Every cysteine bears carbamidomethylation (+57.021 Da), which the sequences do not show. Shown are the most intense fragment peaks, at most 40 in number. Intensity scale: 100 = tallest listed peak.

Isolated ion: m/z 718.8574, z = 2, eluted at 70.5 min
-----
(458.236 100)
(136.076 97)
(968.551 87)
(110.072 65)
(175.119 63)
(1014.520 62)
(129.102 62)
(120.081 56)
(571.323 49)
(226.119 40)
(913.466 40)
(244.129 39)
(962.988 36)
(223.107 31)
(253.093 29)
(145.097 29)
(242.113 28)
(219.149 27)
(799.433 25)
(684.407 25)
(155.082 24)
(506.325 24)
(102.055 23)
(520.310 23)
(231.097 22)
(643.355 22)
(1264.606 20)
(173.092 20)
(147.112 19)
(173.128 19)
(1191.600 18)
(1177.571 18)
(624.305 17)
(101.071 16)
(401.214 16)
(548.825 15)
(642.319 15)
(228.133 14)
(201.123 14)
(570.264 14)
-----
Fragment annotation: 102.055 imm. E; 136.076 imm. Y; 145.097 a2; 155.082 b2-18; 173.092 b2; 175.119 y1; 242.113 b3-18; 401.214 y3; 458.236 y4; 571.323 y5; 624.305 y11-17^2; 684.407 y6; 799.433 y7; 913.466 y8; 1014.520 y9; 1177.571 y10; 1264.606 y11
Candidate peptides: {"ATSYTNDILGPER": "99%"}
Modifications: none; Precursor mass error: +4.1 ppm; Intensity explained: 48%; Bond coverage: 10 of 12; Measured neutral mass: 1435.700 Da; Specificity: one end was not made by the enzyme

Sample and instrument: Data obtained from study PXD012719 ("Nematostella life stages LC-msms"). Source organism: Nematostella vectensis. The enzyme used for digestion was trypsin. These are HCD spectra acquired on Q Exactive.